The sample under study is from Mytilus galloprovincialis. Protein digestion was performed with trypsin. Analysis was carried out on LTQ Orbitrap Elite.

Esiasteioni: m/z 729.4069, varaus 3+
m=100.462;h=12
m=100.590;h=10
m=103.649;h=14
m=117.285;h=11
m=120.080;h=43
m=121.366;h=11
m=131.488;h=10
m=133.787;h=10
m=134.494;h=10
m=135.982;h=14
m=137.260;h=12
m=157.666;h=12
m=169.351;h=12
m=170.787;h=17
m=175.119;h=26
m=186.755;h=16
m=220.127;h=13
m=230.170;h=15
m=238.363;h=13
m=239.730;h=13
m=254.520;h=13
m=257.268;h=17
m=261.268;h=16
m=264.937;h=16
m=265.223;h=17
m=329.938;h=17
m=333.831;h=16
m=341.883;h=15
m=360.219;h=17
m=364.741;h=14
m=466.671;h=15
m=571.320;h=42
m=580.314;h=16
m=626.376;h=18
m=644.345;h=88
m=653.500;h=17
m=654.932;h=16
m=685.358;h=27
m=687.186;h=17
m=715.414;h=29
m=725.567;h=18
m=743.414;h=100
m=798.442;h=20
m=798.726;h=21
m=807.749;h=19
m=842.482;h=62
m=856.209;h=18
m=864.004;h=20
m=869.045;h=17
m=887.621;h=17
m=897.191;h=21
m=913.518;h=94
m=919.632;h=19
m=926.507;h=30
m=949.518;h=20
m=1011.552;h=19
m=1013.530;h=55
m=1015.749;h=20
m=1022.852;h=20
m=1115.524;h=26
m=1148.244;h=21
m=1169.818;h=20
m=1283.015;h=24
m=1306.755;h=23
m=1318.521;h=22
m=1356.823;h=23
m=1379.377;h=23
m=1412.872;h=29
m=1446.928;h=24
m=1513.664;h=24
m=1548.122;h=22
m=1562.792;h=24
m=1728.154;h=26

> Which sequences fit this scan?
1) (tmt)-VGEEVVALFSGALNPVAER	99%

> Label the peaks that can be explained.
[(120.080, "immonium F"), (175.119, "y1"), (230.170, "tag ion"), (571.320, "y5"), (644.345, "b4"), (685.358, "y6"), (715.414, "a5"), (743.414, "b5"), (798.442, "y7"), (842.482, "b6"), (913.518, "b7"), (926.507, "y9"), (1013.530, "y10")]

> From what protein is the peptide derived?
AP-3 complex subunit delta (MGAL_10B013723, A0A8B6GT04), residues 592 to 610.

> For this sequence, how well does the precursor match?
A theoretical m/z of 729.4055 puts the error at +2.0 ppm.

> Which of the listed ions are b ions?
b4, b5, b6 and b7.